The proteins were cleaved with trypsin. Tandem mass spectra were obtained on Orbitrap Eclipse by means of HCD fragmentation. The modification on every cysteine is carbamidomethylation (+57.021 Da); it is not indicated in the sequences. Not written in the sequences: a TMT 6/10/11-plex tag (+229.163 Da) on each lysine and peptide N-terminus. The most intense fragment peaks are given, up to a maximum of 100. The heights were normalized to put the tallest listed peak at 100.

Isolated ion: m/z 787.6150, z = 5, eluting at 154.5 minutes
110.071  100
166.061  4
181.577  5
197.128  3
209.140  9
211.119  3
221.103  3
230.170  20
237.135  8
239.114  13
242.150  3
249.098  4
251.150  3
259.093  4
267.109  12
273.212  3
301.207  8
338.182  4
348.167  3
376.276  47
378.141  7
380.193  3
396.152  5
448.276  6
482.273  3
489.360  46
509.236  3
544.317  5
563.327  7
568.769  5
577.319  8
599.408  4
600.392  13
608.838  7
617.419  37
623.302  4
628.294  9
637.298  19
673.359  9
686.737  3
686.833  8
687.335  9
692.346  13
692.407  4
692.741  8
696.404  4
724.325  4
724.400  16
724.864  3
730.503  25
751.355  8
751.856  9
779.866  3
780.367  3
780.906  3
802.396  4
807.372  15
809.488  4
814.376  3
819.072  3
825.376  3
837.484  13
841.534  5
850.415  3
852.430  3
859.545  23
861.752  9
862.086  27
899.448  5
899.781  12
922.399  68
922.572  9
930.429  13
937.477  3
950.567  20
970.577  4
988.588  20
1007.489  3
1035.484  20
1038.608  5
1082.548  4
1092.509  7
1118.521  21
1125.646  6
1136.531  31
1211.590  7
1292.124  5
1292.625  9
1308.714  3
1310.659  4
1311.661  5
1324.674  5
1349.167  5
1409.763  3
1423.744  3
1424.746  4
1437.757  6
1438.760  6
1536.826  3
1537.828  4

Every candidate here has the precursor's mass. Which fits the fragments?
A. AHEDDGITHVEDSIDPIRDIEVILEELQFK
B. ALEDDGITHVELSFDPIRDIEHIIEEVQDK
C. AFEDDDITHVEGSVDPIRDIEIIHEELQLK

Option C.

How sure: 99%
Marked peaks:
* 110.071 = immonium H
* 922.399 = b6
* 376.276 = y1
* 489.360 = y2
* 617.419 = y3
* 1136.531 = b8
* 862.086 = b21+++ isotope
* 730.503 = y4
* 859.545 = y5
* 1118.521 = b8-H2O
* 1035.484 = b7
* 230.170 = whole tag
* 988.588 = y6
* 637.298 = b9++
* 724.400 = int(PIRDIE)
* 807.372 = b5
* 600.392 = y3-NH3
* 239.114 = int(TH)
* 930.429 = b15++
* 692.346 = b4
* 267.109 = int(HE)
* 899.781 = b22+++ isotope
* 628.294 = b9-H2O++
* 1292.625 = b21++ isotope
* 861.752 = b21+++
* 209.140 = int(HV-CO)
* 751.856 = b11++ isotope
* 687.335 = b10++ isotope
* 751.355 = b11++
* 577.319 = b3
* 301.207 = b1
* 692.741 = y15+++ isotope
* 237.135 = int(HV)
* 686.833 = b10++
* 378.141 = int(HEE-H2O)
* 563.327 = y7++
* 448.276 = b2
* 1125.646 = y7
* 396.152 = int(HEE)
* 899.448 = b22+++
* 1292.124 = b21++
* 841.534 = y5-H2O
* 338.182 = int(THV)
* 259.093 = int(EE)
* 599.408 = y3-H2O
* 249.098 = int(HE-H2O)
* 970.577 = y6-H2O
* 692.407 = y15+++
* 780.367 = b12++ isotope
* 509.236 = int(IHEE)
* 273.212 = a1
* 814.376 = b13-H2O++
* 482.273 = int(DPIR)
* 779.866 = b12++
* 251.150 = int(IH)
* 211.119 = int(TH-CO)
* 380.193 = int(IHE)
* 1007.489 = a7
* 221.103 = int(TH-H2O)
* 242.150 = int(LQ)